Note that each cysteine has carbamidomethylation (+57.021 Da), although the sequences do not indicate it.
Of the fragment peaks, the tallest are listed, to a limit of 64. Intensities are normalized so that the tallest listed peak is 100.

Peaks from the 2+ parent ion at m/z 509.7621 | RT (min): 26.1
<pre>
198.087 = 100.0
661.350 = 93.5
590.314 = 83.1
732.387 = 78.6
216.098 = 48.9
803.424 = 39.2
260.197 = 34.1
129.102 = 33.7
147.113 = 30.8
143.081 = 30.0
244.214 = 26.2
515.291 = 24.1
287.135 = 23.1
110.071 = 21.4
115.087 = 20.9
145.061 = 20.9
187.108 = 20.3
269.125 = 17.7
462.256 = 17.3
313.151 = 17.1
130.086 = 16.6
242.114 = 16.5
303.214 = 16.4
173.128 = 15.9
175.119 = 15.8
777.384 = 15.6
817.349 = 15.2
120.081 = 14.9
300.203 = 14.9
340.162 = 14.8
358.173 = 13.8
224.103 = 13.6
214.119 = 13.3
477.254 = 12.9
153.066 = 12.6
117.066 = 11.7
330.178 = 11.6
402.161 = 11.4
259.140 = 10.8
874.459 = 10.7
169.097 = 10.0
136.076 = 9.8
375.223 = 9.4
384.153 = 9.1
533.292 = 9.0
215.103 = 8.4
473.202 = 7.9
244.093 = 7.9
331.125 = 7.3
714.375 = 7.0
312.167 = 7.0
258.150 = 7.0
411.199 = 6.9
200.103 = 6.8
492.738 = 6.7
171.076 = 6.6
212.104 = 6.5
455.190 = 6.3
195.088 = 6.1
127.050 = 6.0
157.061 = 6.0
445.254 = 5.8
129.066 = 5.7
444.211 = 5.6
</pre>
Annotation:
115.087	AA-CO internal
117.066	a2
127.050	b2-H2O
129.066	AG internal
129.102	y1-H2O
130.086	y1-NH3
143.081	AA internal
145.061	b2
147.113	y1
198.087	b3-H2O
200.103	AAG internal
214.119	AAA internal
216.098	b3
259.140	a4
260.197	y2
269.125	b4-H2O
287.135	b4
330.178	a5
331.125	GASD internal
340.162	b5-H2O
358.173	b5
375.223	y3
411.199	b6-H2O
462.256	y4
533.292	y5
590.314	y6
661.350	y7
714.375	y8-H2O
732.387	y8
803.424	y9
874.459	y10
Ranking:
1. GSAAAAGASDLK: 99%
Modifications: none; Calculated mass: 1017.5091 Da; Matched intensity: 68%

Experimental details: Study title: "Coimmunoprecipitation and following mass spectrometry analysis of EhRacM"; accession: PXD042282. Organism: Entamoeba histolytica HM-1:IMSS. The sample: strain: HM-1:IMSS; material: trophozoites; genotype: empty vector (pEhEx-HA mock); treatment: DSP crosslinking; medium: BIS medium; extract: anti-HA co-immunoprecipitation eluate. Enzyme: trypsin. Data were collected on Orbitrap Fusion Lumos.